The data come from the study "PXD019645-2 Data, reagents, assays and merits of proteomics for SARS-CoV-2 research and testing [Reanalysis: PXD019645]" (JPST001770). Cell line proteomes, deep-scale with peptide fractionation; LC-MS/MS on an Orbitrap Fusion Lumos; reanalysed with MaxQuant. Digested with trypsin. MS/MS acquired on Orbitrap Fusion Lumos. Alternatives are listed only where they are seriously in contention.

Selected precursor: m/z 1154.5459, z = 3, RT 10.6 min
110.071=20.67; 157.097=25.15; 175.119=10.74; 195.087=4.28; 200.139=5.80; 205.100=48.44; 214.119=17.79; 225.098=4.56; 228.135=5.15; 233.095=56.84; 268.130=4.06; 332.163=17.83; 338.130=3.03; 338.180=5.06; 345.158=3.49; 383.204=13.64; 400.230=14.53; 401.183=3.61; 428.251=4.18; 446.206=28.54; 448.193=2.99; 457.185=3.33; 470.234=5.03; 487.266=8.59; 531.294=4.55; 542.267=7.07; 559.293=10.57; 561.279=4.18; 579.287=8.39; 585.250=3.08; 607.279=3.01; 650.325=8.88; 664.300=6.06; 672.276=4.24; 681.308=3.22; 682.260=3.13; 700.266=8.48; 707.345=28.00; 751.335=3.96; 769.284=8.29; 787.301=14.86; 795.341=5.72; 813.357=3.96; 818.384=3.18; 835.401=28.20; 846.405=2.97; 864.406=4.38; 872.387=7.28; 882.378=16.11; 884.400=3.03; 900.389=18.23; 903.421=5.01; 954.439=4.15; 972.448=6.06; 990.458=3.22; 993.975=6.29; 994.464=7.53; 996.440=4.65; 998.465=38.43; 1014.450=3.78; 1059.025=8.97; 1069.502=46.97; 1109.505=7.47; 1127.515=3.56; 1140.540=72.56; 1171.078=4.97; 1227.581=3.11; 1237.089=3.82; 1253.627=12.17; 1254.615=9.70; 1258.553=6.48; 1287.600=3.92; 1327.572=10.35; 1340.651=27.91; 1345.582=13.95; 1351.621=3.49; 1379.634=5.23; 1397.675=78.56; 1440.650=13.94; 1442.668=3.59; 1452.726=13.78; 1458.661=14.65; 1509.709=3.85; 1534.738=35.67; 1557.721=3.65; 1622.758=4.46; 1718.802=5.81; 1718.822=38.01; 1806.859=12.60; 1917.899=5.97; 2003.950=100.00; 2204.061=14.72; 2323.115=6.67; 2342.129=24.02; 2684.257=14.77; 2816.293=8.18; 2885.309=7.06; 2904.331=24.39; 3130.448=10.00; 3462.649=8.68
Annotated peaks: 110.07 = Imm-H, 175.12 = y1, 195.09 = HG internal, 200.14 = NI-CO internal, 205.10 = a2, 214.12 = VN internal, 225.10 = HS internal, 228.14 = NI internal, 233.10 = b2, 332.16 = b3, 338.18 = HSI internal, 345.16 = MVN internal, 383.20 = y3-NH3, 400.23 = y3, 446.21 = b4, 457.19 = TMHS internal, 470.23 = y4-NH3, 487.27 = y4, 531.29 = a5, 542.27 = b5-NH3, 559.29 = b5, 579.29 = PSHGSI internal, 607.28 = PTSPSH internal, 650.33 = y5, 707.35 = y6, 818.38 = y7-NH3, 835.40 = y7, 872.39 = b8-NH3, 903.42 = y17^2, 972.45 = b9-H2O, 990.46 = b9, 993.98 = y19-NH3^2, 998.47 = y8, 1059.03 = y20^2, 1069.50 = y9, 1140.54 = y10, 1171.08 = y22^2, 1227.58 = y23-H2O^2, 1253.63 = y11, 1258.55 = b11, 1327.57 = b12-H2O, 1340.65 = y12, 1345.58 = b12, 1397.68 = y13, 1440.65 = b13-H2O, 1458.66 = b13, 1534.74 = y14, 1718.82 = y16, 2003.95 = y19, 2204.06 = y21, 2323.12 = y22-H2O, 2684.26 = y25-NH3, 2816.29 = y26, 2885.31 = y27-H2O, 3130.45 = y29
Top candidate: TMVNISDQTMHSIPTSPSHGSIAAYQGYSPQR
Match confidence: very strong
Elemental formula: C147H229N43O50S2
Monoisotopic mass: 3460.6140 Da
Mass error: +0.5 ppm
Explained intensity: 75%
Bond coverage: 25 of 31
Neutral mass: 3460.616 Da